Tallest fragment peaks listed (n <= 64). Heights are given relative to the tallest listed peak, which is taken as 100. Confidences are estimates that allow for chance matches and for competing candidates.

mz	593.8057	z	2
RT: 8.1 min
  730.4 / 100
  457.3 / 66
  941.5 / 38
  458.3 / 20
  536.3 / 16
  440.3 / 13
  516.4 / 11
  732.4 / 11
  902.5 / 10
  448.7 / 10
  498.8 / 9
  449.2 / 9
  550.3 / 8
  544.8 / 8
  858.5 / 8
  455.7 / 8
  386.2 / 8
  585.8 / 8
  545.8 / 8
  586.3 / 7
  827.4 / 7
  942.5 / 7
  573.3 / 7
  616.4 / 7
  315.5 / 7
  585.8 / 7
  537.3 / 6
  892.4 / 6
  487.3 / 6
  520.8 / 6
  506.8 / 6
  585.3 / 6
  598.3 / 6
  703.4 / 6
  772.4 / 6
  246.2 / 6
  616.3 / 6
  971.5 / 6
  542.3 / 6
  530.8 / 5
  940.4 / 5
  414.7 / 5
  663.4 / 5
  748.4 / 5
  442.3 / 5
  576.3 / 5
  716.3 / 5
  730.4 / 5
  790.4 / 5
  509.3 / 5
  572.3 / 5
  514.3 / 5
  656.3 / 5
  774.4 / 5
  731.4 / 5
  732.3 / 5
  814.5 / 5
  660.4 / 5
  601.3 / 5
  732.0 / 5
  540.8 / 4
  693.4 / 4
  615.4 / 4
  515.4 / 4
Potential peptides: {"DREITDPNVK": "99%"}
Formula: C49H83N15O19
Intensity explained: 50%
Cleavages seen: 6 of 9
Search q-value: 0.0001
Residues the ladder does not order: R2-I4, V9-K10
Peaks accounted for:
  730.4 / 100 (b(6))
  457.3 / 66 (y(4))
  941.5 / 38 (b(8))
  458.3 / 20 (y(4) isotope)
  536.3 / 16 (y(9)++)
  440.3 / 13 (y(4)-NH3)
  516.4 / 11 (n/a)
  732.4 / 11 (n/a)
  902.5 / 10 (n/a)
  448.7 / 10 (n/a)
  498.8 / 9 (n/a)
  449.2 / 9 (y(8)-H2O++)
  550.3 / 8 (n/a)
  544.8 / 8 (n/a)
  858.5 / 8 (n/a)
  455.7 / 8 (n/a)
  386.2 / 8 (n/a)
  585.8 / 8 (n/a)
  545.8 / 8 (n/a)
  586.3 / 7 (n/a)
  827.4 / 7 (b(7))
  942.5 / 7 (b(8) isotope)
  573.3 / 7 (n/a)
  616.4 / 7 (n/a)
  315.5 / 7 (n/a)
  585.8 / 7 (n/a)
  537.3 / 6 (n/a)
  892.4 / 6 (n/a)
  487.3 / 6 (n/a)
  520.8 / 6 (n/a)
  506.8 / 6 (n/a)
  585.3 / 6 (n/a)
  598.3 / 6 (b(5)-NH3)
  703.4 / 6 (n/a)
  772.4 / 6 (n/a)
  246.2 / 6 (y(2))
  616.3 / 6 (n/a)
  971.5 / 6 (n/a)
  542.3 / 6 (n/a)
  530.8 / 5 (n/a)
  940.4 / 5 (n/a)
  414.7 / 5 (n/a)
  663.4 / 5 (n/a)
  748.4 / 5 (n/a)
  442.3 / 5 (n/a)
  576.3 / 5 (n/a)
  716.3 / 5 (n/a)
  730.4 / 5 (n/a)
  790.4 / 5 (n/a)
  509.3 / 5 (n/a)
  572.3 / 5 (y(5))
  514.3 / 5 (b(4))
  656.3 / 5 (y(6)-NH3)
  774.4 / 5 (n/a)
  731.4 / 5 (b(6) isotope)
  732.3 / 5 (n/a)
  814.5 / 5 (n/a)
  660.4 / 5 (n/a)
  601.3 / 5 (n/a)
  732.0 / 5 (n/a)
  540.8 / 4 (n/a)
  693.4 / 4 (n/a)
  615.4 / 4 (b(5))
  515.4 / 4 (n/a)

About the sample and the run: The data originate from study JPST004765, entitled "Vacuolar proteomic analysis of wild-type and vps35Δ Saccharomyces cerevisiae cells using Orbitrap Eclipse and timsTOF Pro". The analysed material came from Saccharomyces cerevisiae. Conditions of this sample: strain: BY4741; material: isolated vacuoles; genotype: vps35 deletion; time: stationary phase. The digesting enzyme was trypsin. Fragment masses are of low resolution, good to about 0.5 m/z.